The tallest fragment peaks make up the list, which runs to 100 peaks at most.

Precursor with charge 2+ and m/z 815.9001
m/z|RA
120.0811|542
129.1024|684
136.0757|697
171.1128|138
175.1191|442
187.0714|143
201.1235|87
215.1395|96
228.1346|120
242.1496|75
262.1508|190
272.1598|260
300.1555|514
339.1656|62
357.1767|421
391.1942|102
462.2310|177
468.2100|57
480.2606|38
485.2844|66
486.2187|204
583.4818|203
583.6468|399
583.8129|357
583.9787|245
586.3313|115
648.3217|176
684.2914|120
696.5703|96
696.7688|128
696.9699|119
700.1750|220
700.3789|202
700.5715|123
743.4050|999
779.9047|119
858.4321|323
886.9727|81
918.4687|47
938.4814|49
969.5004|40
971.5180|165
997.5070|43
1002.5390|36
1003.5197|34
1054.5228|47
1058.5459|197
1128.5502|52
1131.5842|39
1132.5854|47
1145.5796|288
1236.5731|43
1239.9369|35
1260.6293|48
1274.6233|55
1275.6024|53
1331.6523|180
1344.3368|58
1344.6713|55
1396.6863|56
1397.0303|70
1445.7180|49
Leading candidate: (ac)-SGLGESSLDPLAAESR
How sure: 99%
Precursor mass error: +0.6 ppm | Explained intensity: 47% | Protein match: Nuclear receptor coactivator 3 (Ncoa3, O09000) | Residues: 2-17 | Organism: Mus musculus | Precursor neutral mass: 1629.786 Da
Assigned peaks: 743.41 is y7, 300.16 is b3, 175.12 is y1, 357.18 is b4, 858.43 is y8, 1145.58 is y11, 272.16 is a3, 486.22 is b5, 1058.55 is y10, 262.15 is y2, 1331.65 is y13, 462.23 is y4, 971.52 is y9, 187.07 is b2, 171.11 is GL internal, 228.13 is GLG internal, 391.19 is y3, 201.12 is SL internal, 339.17 is b4-H2O, 468.21 is b5-H2O, 1274.62 is y12, 1128.55 is y11-NH3

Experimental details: The origin of the sample is Mus musculus. The digesting enzyme was trypsin. MS2 spectra: HCD, acquired on Q Exactive HF-X.